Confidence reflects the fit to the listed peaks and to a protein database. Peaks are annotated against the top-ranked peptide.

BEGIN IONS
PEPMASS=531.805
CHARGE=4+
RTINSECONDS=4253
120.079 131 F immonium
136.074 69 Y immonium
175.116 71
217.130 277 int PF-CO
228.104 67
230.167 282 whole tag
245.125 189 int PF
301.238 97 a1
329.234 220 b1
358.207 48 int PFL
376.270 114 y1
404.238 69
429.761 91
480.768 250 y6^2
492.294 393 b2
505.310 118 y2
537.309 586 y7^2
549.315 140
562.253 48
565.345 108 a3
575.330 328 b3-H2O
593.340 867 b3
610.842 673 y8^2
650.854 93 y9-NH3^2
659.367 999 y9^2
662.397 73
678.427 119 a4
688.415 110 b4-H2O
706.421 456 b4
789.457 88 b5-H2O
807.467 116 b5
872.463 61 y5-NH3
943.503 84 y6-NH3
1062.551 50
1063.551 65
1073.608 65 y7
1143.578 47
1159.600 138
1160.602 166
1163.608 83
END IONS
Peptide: [TMT6plex]-VYTLTPFLANNREK[TMT6plex]
Confidence in the match: 0.99
Modifications: a TMT 6/10/11-plex tag on the N-terminus and a TMT 6/10/11-plex tag on K14
Theoretical neutral mass: 2123.2145 Da
Backbone bonds with an ion: 10 of 13
From protein: Beta-arrestin-1 (Arrb1, Q8BWG8)
Residues: 271-284
Residues whose order the peaks leave open: A9-R12

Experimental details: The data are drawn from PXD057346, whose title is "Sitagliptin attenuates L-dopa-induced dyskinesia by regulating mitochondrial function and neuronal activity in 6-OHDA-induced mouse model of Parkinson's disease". Sample from Mus musculus. The sample: run type: fraction series; material: striatum; mixed conditions: vehicle + L-dopa and sitagliptin + L-dopa; fraction: fraction 07. Proteolysis was carried out with trypsin. Recorded with HCD fragmentation (instrument: Orbitrap Exploris 240).